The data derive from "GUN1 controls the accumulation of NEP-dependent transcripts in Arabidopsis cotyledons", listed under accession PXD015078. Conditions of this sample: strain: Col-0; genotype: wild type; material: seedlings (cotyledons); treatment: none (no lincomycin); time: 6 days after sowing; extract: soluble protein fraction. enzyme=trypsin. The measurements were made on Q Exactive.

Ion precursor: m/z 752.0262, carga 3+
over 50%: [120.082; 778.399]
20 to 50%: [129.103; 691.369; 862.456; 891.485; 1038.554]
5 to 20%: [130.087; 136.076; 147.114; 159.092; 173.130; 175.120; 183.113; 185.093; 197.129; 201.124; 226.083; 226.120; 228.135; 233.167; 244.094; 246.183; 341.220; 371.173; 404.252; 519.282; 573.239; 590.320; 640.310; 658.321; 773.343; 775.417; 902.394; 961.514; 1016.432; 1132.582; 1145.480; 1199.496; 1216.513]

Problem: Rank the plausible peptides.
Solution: SPWSSLDENEAFLSTADSAVK (firm, 98%)

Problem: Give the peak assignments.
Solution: y1 = 147.114, y2 = 246.183, y4 = 404.252, y5 = 519.282, y6 = 590.320, y7 = 691.369, y8 = 778.399, y9 = 891.485, y10 = 1038.554, b2 = 185.093, b3 = 371.173, b6 = 658.321, b7 = 773.343, b8 = 902.394, b9 = 1016.432, b10 = 1145.480, b11 = 1216.513, y1-H2O = 129.103, y1-NH3 = 130.087, b6-H2O = 640.310, b11-NH3 = 1199.496, internal-SL-CO = 173.130, internal-SL-H2O = 183.113, internal-SL = 201.124, internal-EN-H2O = 226.083, internal-EN = 244.094, imm(F) = 120.082, imm(W) = 159.092